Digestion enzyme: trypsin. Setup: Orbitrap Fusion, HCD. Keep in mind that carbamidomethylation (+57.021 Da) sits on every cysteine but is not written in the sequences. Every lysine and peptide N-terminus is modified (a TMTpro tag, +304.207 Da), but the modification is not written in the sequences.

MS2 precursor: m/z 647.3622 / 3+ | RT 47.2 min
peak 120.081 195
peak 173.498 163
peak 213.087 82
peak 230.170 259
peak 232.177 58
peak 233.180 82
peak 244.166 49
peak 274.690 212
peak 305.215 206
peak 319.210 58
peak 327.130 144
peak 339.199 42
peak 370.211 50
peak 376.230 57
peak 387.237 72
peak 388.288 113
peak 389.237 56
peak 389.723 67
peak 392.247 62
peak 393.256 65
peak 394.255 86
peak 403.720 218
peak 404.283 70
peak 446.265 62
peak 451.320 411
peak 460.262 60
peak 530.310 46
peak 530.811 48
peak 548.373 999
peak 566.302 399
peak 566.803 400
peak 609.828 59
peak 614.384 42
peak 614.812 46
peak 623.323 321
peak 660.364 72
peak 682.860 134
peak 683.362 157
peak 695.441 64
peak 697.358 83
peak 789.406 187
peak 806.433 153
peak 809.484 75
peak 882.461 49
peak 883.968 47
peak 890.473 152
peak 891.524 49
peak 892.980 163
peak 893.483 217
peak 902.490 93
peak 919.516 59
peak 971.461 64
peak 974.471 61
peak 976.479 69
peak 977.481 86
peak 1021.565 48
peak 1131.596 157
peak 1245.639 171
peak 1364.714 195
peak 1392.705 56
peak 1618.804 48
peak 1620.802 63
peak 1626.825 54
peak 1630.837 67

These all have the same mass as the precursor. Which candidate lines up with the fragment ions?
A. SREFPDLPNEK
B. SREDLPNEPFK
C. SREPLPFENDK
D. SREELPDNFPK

Option: D; peptide: SREELPDNFPK. Matches (b and y ions) = 3 for A, 6 for B, 3 for C and 17 for D.

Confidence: 99%
Explained peaks: 451.320 = y1 | 548.373 = y2 | 274.690 = y2^2+ | 695.441 = y3 | 809.484 = y4 | 1021.565 = y6 | 392.247 = b1 | 339.199 = b3^2+ | 806.433 = b4 | 403.720 = b4^2+ | 919.516 = b5 | 460.262 = b5^2+ | 1131.596 = b7 | 566.302 = b7^2+ | 1245.639 = b8 | 623.323 = b8^2+ | 1392.705 = b9 | 660.364 = b3-NH3 | 789.406 = b4-NH3 | 902.490 = b5-NH3 | 614.812 = b8-NH3^2+ | 891.524 = a5 | 1364.714 = a9 | 213.087 = PD internal | 327.130 = PDN internal | 120.081 = imm. F | 305.215 = intact tag | 566.803 = b7^2+ isotope